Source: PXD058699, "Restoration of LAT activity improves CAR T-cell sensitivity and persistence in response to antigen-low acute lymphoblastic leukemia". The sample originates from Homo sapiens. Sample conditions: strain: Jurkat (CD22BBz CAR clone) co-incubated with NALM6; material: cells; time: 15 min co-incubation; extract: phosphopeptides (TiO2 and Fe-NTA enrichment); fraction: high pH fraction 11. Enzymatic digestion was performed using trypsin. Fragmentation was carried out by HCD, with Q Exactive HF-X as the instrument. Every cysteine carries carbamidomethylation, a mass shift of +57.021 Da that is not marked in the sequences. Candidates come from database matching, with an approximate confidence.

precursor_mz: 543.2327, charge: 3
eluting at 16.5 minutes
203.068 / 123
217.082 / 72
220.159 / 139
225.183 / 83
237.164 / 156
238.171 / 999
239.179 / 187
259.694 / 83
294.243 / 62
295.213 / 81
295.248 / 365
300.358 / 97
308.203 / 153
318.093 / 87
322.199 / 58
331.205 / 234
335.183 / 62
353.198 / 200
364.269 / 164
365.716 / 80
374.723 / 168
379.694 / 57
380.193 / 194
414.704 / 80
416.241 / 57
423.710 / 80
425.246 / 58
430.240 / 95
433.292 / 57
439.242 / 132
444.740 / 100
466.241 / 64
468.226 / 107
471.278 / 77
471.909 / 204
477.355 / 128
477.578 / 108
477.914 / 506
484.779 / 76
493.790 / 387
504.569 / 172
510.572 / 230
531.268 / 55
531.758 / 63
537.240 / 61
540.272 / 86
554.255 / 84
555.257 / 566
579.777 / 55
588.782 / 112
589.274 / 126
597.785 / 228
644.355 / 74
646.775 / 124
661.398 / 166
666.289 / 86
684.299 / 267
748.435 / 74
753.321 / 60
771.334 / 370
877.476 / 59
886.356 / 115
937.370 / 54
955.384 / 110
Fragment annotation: y2 +SK[Label:2H(4)] = 238.171, y3 +D = 353.198, y4 +D = 468.226, y5 +S = 555.257, y6 +E = 684.299, y7 +S = 771.334, y8 +D = 886.356, b2 +R[Label:13C(6)]K[Label:2H(4)] = 295.248, y2-H2O = 220.159, y3-H2O = 335.183, y5-H2O = 537.240, y6-H2O = 666.289, y7-H2O = 753.321, y9-H3PO4 = 955.384, b3-H3PO4 = 364.269, b4-H3PO4 = 477.355, b4-H3PO4++ = 239.179, b5-H3PO4 = 644.355, b6-H3PO4++ = 380.193, b7-H3PO4++ = 423.710, b11-H3PO4++ = 646.775, precursor-H3PO4+++ = 510.572, internal DS = 203.068, internal SE = 217.082, internal SDD = 318.093
Putative peptide: R[Label:13C(6)]K[Label:2H(4)]S[Phospho]LS[Phospho]DSESDDSK[Label:2H(4)] - 0.99
Molecular formula: C50[13C]6H90[2H]8N18O33P2
Monoisotopic mass: 1626.6722 Da
Precursor error: +2.5 ppm
Intensity explained: 52%
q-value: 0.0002
Source protein: Chromobox protein homolog 3 (CBX3, Q13185)
Location: 91-103
Species: Homo sapiens